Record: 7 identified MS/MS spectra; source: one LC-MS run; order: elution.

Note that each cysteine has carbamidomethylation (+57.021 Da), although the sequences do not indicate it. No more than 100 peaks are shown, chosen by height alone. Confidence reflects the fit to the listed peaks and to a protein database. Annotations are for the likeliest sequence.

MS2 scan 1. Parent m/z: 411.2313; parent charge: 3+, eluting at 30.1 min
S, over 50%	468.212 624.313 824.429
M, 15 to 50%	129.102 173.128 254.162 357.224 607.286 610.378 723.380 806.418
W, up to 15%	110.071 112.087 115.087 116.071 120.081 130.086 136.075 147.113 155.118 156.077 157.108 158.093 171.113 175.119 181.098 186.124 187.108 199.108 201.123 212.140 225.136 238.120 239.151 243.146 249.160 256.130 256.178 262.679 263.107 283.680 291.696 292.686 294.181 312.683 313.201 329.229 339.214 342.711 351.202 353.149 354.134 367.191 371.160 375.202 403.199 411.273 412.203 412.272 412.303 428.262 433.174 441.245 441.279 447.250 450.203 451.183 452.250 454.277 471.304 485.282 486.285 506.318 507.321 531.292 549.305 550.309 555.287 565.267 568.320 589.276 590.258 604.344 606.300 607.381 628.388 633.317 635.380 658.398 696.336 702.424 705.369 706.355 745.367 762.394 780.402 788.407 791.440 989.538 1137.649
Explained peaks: 147.11 y1, 294.18 y2, 351.20 y3, 452.25 y4, 549.31 y5, 791.44 y8, 989.54 y10, 243.15 b3, 441.25 b5, 555.29 b7, 129.10 y1-H2O, 130.09 y1-NH3, 531.29 y5-H2O, 225.14 b3-H2O, 120.08 immonium F, 550.31 y5 isotope
Hits: {"GGKPTGGKPTGFK": "90%"}
PTMs: none
Elemental formula: C55H90N16O16
Error: -0.0 ppm
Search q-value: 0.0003
Order not fixed by the main ion series: G1-K3, P4-T5

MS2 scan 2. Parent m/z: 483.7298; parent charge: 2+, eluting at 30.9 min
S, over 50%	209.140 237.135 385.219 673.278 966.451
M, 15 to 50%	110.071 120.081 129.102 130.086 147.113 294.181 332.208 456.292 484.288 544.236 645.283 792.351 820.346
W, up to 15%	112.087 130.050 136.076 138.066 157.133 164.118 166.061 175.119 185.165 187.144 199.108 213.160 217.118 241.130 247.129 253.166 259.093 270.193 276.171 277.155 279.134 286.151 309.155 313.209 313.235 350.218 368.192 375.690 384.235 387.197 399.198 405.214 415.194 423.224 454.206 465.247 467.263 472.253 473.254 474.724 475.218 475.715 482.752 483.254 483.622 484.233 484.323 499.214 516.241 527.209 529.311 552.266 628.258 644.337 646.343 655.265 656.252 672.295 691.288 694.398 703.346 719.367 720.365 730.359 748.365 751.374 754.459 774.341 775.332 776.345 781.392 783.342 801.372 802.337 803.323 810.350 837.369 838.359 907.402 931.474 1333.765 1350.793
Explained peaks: 147.11 y1, 294.18 y2, 423.22 y3, 552.27 y4, 810.35 y6, 286.15 b2, 415.19 b3, 544.24 b4, 673.28 b5, 820.35 b6, 129.10 y1-H2O, 130.09 y1-NH3, 276.17 y2-H2O, 277.16 y2-NH3, 405.21 y3-H2O, 527.21 b4-NH3, 655.27 b5-H2O, 656.25 b5-NH3, 802.34 b6-H2O, 803.32 b6-NH3, 387.20 a3, 516.24 a4, 645.28 a5, 792.35 a6, 474.72 p-H2O^2+, 475.22 p-NH3^2+, 966.45 p, 112.09 immonium R-NH3, 120.08 immonium F, 475.72 p-NH3^2+ isotope
Hits: {"REEEEFK": "99%"}
PTMs: none
Elemental formula: C41H63N11O16
Error: -0.4 ppm
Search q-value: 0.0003
Order not fixed by the main ion series: none

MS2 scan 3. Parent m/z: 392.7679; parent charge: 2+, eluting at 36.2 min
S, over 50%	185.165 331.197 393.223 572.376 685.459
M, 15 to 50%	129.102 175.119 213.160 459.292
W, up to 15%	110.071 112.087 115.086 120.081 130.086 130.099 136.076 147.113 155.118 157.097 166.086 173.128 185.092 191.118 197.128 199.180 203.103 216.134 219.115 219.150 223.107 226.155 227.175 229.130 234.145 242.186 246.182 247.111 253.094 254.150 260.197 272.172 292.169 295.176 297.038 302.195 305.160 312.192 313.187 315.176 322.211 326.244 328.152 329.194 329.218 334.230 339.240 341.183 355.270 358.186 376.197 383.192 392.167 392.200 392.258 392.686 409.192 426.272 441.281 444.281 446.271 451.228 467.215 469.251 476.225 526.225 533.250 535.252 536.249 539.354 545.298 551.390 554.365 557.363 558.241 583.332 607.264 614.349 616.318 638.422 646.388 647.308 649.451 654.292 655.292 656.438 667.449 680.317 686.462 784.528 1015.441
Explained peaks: 147.11 y1, 234.15 y2, 331.20 y3, 459.29 y4, 572.38 y5, 685.46 y6, 213.16 b2, 326.24 b3, 551.39 b5, 638.42 b6, 129.10 y1-H2O, 130.09 y1-NH3, 216.13 y2-H2O, 313.19 y3-H2O, 441.28 y4-H2O, 554.37 y5-H2O, 667.45 y6-H2O, 334.23 y6-H2O^2+, 185.17 a2, 784.53 p, 157.10 int(PS-CO), 185.09 int(PS), 199.18 int(LL-CO), 226.16 int(KP), 227.18 int(LL), 242.19 int(LK), 339.24 int(LKP), 355.27 int(LLK), 426.27 int(LKPS), 686.46 y6 isotope
Hits: {"VLLKPSK": "99%"}
PTMs: none
Elemental formula: C37H69N9O9
Error: -0.7 ppm
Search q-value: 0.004
Order not fixed by the main ion series: none

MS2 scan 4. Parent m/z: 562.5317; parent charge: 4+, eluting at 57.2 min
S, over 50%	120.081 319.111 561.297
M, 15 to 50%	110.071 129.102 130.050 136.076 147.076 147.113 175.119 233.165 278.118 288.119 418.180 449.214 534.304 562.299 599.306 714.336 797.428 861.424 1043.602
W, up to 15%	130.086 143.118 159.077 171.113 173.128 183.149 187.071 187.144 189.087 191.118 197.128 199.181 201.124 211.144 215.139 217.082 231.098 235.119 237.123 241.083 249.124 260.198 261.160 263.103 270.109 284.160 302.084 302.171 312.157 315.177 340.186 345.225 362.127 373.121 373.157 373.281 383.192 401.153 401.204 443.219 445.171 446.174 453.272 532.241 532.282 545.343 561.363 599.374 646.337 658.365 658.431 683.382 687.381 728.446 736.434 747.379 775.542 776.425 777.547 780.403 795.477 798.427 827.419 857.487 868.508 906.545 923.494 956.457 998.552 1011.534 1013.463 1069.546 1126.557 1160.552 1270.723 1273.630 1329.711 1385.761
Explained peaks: 147.11 y1, 260.20 y2, 373.28 y3, 187.14 y3^2+, 599.37 y5, 736.43 y6, 906.55 y8, 1043.60 y9, 1270.72 y12, 1385.76 y13, 129.10 y1-H2O, 130.09 y1-NH3, 241.08 b2-H2O, 231.10 a2, 288.12 a3, 340.19 int(PEL), 453.27 int(PELI), 110.07 immonium H, 120.08 immonium F
Hits: {"EEGEQAAFDAGVHGIHPELIK": "90%"}
PTMs: none
Elemental formula: C99H151N27O33
Error: +0.4 ppm
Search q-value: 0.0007
Order not fixed by the main ion series: E1-F8, A10-V12, G14-I15, P17-E18

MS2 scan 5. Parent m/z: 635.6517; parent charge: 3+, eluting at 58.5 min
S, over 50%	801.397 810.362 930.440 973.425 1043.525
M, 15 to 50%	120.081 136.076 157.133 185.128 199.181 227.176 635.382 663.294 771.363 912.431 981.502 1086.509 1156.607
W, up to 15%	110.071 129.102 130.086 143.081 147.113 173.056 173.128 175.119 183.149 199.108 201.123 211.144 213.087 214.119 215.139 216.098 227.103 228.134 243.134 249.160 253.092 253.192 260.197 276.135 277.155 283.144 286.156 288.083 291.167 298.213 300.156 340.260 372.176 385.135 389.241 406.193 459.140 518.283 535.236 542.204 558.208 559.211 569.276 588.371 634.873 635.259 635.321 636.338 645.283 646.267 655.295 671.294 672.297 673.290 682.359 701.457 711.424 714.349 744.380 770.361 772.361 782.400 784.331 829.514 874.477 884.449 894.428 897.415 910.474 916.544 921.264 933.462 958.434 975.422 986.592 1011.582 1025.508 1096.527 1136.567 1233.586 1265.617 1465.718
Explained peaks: 147.11 y1, 874.48 y8, 1136.57 y10, 1265.62 y11, 1465.72 y13, 214.12 b2, 129.10 y1-H2O, 130.09 y1-NH3, 201.12 y2-NH3, 894.43 y16-H2O^2+, 110.07 immonium H, 120.08 immonium F, 136.08 immonium Y
Hits: {"VNEPTVEDFYHVGTVAK": "90%"}
PTMs: none
Elemental formula: C86H129N21O28
Error: +0.9 ppm
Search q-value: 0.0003
Order not fixed by the main ion series: V1-N2, E3-P4, T5-V6, D8-F9, Y10-A16
Further peaks fit a co-eluting peptide: ALLYFQEDSGK (2+), giving 185.13 b2, 291.17 y3, 298.21 b3, 406.19 y4, 535.24 y5, 663.29 y6, 810.36 y7, 973.43 y8, 1086.51 y9

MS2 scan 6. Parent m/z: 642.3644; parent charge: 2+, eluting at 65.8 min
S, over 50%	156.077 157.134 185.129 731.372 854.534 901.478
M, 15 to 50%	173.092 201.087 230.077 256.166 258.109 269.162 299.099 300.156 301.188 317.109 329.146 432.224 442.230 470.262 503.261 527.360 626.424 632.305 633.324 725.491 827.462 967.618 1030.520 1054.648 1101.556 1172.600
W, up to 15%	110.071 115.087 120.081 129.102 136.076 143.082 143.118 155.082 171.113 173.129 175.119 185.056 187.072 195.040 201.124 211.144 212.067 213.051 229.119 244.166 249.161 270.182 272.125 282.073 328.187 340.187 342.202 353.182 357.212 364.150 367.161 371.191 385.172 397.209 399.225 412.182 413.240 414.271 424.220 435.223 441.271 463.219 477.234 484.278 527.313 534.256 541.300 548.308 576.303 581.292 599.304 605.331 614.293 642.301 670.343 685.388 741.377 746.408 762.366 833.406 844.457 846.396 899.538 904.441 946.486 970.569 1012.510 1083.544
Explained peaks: 244.17 y2, 301.19 y3, 414.27 y4, 527.36 y5, 626.42 y6, 725.49 y7, 854.53 y8, 967.62 y9, 1054.65 y10, 230.08 b2, 317.11 b3, 129.10 y1-H2O, 212.07 b2-H2O, 213.05 b2-NH3, 299.10 b3-H2O, 412.18 b4-H2O, 328.19 int(EVV), 342.20 int(IEV), 441.27 int(IEVV)
Hits: {"DNSIEVVLIGPK": "99%"}
PTMs: none
Elemental formula: C57H98N14O19
Error: +0.8 ppm
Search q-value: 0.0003
Order not fixed by the main ion series: D1-N2, P11-K12

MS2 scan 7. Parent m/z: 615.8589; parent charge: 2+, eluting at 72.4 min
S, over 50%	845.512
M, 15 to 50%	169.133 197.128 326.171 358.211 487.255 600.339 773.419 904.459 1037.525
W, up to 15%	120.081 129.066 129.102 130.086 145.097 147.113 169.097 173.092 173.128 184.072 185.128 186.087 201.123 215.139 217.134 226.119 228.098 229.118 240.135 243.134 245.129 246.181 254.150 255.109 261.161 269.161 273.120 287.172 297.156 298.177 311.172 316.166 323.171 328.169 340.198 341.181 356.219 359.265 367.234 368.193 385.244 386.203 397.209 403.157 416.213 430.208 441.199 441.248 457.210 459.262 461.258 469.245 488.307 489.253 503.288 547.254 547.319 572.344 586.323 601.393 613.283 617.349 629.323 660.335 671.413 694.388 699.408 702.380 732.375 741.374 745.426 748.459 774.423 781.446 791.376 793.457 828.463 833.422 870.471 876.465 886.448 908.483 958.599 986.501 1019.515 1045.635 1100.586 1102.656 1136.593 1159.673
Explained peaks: 147.11 y1, 246.18 y2, 359.27 y3, 488.31 y4, 601.39 y5, 748.46 y6, 845.51 y7, 958.60 y8, 1045.64 y9, 1102.66 y10, 1159.67 y11, 129.07 b2, 186.09 b3, 273.12 b4, 386.20 b5, 129.10 y1-H2O, 130.09 y1-NH3, 255.11 b4-H2O, 368.19 b5-H2O, 358.21 a5, 298.18 int(SLP), 356.22 int(LEL), 487.26 int(PFLE), 503.29 int(FLEL), 600.34 int(PFLEL), 699.41 int(PFLELV), 120.08 immonium F
Hits: {"AGGSLPFLELVK": "99%"}
PTMs: none
Elemental formula: C58H95N13O16
Error: +1.0 ppm
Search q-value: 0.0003
Order not fixed by the main ion series: none

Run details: The proteins had been digested by trypsin. Spectra were acquired on Orbitrap Exploris 480.